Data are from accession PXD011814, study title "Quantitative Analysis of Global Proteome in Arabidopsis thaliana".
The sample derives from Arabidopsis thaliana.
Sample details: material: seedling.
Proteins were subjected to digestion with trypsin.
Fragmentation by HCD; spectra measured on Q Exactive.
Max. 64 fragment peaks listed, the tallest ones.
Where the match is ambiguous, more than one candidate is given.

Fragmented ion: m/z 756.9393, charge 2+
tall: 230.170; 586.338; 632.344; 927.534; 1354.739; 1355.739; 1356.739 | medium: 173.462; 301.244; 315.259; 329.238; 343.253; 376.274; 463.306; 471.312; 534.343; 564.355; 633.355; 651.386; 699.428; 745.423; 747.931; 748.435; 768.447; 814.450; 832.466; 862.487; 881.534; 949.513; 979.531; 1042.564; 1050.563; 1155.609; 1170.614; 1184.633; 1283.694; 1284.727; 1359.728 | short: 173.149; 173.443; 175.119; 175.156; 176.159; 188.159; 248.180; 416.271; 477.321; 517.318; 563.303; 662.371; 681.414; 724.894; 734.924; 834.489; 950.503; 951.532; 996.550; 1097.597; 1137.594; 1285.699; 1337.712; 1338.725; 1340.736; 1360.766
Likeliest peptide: [TMT6plex]-VSTDLSFASK[TMT6plex]
ID confidence: 99%
Modified residues: a TMT 6/10/11-plex tag on the N-terminus and a TMT 6/10/11-plex tag on K10
Formula: C62[13C]8H115N13[15N]2O21
Mass error: +2.6 ppm
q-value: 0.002
Observed mass: 1511.864 Da
Stretches of unproven order: none
Fragment annotation: tag ion 230.17 | a1 301.24 | b1 329.24 | y1 376.27 | b2 416.27 | y2 463.31 | b3 517.32 | y3 534.34 | b4 632.34 | y4 681.41 | b5 745.42 | precursor-H2O(2+) 747.93 | precursor-H2O(2+) 13C 748.44 | y5 768.45 | b6-H2O 814.45 | b6 832.47 | y6 881.53 | a7 951.53 | b7 979.53 | y7 996.55 | b8 1050.56 | y8 1097.60 | b9 1137.59 | y9 1184.63